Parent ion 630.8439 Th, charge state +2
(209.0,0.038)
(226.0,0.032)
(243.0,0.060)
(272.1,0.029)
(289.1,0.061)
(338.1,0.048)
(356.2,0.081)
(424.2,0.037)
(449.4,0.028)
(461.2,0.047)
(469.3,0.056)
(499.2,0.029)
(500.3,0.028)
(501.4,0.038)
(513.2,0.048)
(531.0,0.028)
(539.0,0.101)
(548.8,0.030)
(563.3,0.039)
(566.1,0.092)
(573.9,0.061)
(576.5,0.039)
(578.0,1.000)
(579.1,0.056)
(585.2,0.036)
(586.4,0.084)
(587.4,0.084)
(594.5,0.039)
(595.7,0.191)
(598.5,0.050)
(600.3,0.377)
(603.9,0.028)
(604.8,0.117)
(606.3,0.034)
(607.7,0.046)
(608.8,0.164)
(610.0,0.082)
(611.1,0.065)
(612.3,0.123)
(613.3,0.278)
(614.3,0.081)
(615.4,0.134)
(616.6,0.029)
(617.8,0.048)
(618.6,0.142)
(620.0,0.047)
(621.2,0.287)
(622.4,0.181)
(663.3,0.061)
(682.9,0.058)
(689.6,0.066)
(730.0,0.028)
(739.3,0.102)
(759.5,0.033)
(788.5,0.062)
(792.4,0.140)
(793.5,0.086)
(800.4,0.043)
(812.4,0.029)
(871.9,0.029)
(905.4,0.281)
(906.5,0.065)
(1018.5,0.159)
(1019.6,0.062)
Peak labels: {"461.2": "y4", "663.3": "y6 +SD", "792.4": "y7 +E", "905.4": "y8 +I", "1018.5": "y9 +L", "243.0": "b2 +NK", "356.2": "b3 +L", "469.3": "b4 +I", "598.5": "b5 +E", "800.4": "b7 +SD", "226.0": "b2-NH3", "338.1": "b3-H2O", "793.5": "y7 M+1", "906.5": "y8 M+1", "1019.6": "y9 M+1"}
First choice: NKLIESDLNSK
Assignment confidence: almost certain
Modifications: none
Calculated monoisotopic mass: 1259.6721 Da
Mass error: +0.9 ppm
Backbone bonds with an ion: 5 of 10
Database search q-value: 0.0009
Source protein: Protein phosphatase 1 regulatory subunit 12B (Ppp1r12b, Q8BG95)
Organism: Mus musculus
Measured neutral mass: 1259.673 Da

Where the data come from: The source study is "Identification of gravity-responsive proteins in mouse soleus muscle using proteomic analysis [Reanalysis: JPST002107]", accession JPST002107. The sample was taken from Mus musculus. Experimental condition: strain: C57BL/6J; material: soleus muscle; treatment: hindlimb unloading. Protease: trypsin. The experiment used LTQ Orbitrap Elite as its mass spectrometer. The fragment scans are low resolution (about ±0.5 m/z).